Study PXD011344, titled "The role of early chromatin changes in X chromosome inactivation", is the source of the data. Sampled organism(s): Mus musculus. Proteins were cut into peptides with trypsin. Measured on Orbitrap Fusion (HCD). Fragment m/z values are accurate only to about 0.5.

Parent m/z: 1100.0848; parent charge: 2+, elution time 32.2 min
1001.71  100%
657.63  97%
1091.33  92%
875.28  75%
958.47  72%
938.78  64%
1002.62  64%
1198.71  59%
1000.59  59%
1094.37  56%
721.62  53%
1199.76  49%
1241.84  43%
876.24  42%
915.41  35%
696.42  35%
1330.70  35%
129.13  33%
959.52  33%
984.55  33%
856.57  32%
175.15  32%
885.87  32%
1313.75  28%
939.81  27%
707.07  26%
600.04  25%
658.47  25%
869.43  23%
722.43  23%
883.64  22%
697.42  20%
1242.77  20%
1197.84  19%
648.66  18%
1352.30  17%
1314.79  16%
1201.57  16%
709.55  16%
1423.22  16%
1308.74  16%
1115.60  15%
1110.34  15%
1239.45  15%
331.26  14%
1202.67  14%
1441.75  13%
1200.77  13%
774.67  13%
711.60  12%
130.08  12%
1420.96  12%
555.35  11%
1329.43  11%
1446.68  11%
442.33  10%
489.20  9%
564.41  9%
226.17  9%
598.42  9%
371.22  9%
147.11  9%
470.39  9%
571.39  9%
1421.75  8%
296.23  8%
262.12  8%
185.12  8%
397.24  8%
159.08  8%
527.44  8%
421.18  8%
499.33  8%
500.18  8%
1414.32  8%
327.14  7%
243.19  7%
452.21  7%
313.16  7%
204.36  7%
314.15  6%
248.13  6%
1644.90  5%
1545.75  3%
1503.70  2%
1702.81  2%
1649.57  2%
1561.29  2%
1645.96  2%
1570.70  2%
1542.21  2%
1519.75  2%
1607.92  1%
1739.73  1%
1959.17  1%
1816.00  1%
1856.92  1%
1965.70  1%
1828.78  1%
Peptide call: LKEALNSLSQLSYSTSSSKR [98%]
Formula: C93H159N27O34
Mass error: +0.4 ppm
Intensity explained: 19%
Backbone bonds with an ion: 9 of 19
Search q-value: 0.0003
Protein match: Ankycorbin (Rai14, Q9EP71)
Position in protein: 893-912
Protein's organism: Mus musculus
Measured neutral mass: 2198.155 Da
Residues the ladder does not order: L1-E3, N6-L8, S9-Q10, Y13-T15, S16-K19
Fragment annotation:
p-H2O(2+) 1091.33
y8 915.41
y12 1330.70
y9-H2O 984.55
y1 175.15
y12-NH3 1313.75
b8 869.43
b11 1197.84
y12-NH3 M+1 1314.79
y10 1115.60
b5 555.35
b4 442.33
y5 564.41
b3 371.22
a5 527.44
y15 1644.90
y15 M+1 1645.96